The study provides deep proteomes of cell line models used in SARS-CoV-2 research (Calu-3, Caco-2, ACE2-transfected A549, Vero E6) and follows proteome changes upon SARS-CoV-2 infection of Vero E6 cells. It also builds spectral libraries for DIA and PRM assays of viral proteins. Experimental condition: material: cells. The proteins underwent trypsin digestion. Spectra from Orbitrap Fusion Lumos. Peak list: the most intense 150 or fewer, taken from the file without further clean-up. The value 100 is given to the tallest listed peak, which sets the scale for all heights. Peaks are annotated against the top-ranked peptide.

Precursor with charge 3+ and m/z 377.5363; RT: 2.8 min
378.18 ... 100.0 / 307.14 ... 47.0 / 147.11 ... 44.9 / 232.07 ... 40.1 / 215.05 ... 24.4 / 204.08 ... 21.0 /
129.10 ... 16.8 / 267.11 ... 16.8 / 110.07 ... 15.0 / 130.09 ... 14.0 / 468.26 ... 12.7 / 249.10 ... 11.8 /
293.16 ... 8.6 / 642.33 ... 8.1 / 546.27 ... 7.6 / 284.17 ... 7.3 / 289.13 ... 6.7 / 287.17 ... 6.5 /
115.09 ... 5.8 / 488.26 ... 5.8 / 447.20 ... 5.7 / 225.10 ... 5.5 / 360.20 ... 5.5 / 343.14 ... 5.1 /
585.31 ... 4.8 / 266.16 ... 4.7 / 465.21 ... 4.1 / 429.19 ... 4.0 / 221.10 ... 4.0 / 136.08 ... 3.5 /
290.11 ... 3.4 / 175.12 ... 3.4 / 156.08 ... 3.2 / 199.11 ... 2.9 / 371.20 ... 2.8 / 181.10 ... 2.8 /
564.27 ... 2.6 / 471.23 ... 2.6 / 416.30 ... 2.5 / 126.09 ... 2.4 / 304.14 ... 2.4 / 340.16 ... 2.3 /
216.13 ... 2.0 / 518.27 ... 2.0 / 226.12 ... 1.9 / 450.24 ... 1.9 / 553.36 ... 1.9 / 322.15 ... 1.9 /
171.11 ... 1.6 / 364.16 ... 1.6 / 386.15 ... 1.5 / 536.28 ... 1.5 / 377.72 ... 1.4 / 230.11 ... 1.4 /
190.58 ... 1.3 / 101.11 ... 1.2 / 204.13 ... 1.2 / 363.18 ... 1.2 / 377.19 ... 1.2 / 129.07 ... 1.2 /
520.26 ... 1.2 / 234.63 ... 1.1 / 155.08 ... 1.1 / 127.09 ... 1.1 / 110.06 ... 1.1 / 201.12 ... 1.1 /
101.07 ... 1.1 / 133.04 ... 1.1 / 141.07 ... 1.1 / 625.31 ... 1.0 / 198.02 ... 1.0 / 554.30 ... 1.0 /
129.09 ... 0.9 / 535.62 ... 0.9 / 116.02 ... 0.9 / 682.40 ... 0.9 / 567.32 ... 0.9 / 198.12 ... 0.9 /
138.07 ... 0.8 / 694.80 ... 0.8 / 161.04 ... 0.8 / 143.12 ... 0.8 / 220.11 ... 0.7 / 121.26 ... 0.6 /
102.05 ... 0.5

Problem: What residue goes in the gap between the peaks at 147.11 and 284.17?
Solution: The spacing comes out at 137.06. That corresponds to histidine (H), residue mass 137.06.

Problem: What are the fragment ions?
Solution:
  147.11 y(1)
  284.17 y(2)
  371.20 y(3)
  468.26 y(4)
  234.63 y(4)^2
  567.32 y(5)
  267.11 b(2)
  364.16 b(3)
  465.21 b(4)
  564.27 b(5)
  129.10 y(1)-H2O
  130.09 y(1)-NH3
  266.16 y(2)-H2O
  450.24 y(4)-H2O
  226.12 y(4)-NH3^2
  249.10 b(2)-H2O
  447.20 b(4)-H2O
  546.27 b(5)-H2O
  102.05 a(1)
  536.28 a(5)
  304.14 int. PSH-H2O
  322.15 int. PSH
  101.11 Imm-K
  110.07 Imm-H

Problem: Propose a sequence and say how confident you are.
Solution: EHPTVVPSHK
Confidence: 99%

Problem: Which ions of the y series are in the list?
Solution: y1, y2, y3, y4 and y5.

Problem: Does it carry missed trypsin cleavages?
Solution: None were missed.

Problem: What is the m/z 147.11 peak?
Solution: You are looking at y(1) at m/z 147.11, which corresponds to the last residue (K), charge 1+.

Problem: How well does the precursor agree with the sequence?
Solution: Compared with the calculated m/z (377.5366), the error amounts to -0.8 ppm.